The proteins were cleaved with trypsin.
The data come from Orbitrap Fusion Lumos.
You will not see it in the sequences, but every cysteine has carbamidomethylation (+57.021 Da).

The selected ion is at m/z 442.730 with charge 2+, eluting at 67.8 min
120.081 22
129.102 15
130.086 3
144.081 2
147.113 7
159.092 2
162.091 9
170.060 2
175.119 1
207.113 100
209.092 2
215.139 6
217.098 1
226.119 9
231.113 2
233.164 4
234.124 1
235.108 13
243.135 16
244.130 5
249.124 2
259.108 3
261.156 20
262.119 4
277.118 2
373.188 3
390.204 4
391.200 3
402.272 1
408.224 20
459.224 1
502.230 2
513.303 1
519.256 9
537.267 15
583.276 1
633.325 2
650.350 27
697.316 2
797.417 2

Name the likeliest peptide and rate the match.
SFLEFNK - 0.99

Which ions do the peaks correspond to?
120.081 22 imm F
129.102 15 y1-H2O
130.086 3 y1-NH3
144.081 2 ?
147.113 7 y1
159.092 2 ?
162.091 9 ?
170.060 2 ?
175.119 1 ?
207.113 100 a2
209.092 2 ?
215.139 6 internal LE-CO
217.098 1 b2-H2O
226.119 9 ?
231.113 2 ?
233.164 4 ?
234.124 1 internal FN-CO
235.108 13 b2
243.135 16 internal LE
244.130 5 y2-NH3
249.124 2 internal EF-CO
259.108 3 internal EF-H2O
261.156 20 y2
262.119 4 internal FN
277.118 2 internal EF
373.188 3 ?
390.204 4 y6-H2O^2+
391.200 3 y3-NH3
402.272 1 ?
408.224 20 y3
459.224 1 b4-H2O
502.230 2 ?
513.303 1 ?
519.256 9 y4-H2O
537.267 15 y4
583.276 1 ?
633.325 2 y5-NH3
650.350 27 y5
697.316 2 ?
797.417 2 y6

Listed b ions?
b2.

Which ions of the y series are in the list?
y1, y2, y3, y4, y5 and y6.

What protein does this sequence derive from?
Heat shock factor 2-binding protein (g.24389, A0A1B6F7W5, Cuerna arida), residues 294 to 300 (shared; other genes: 1).

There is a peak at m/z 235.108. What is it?
The peak at m/z 235.108 belongs to b2, i.e. the first 2 residues (SF), charge 1+.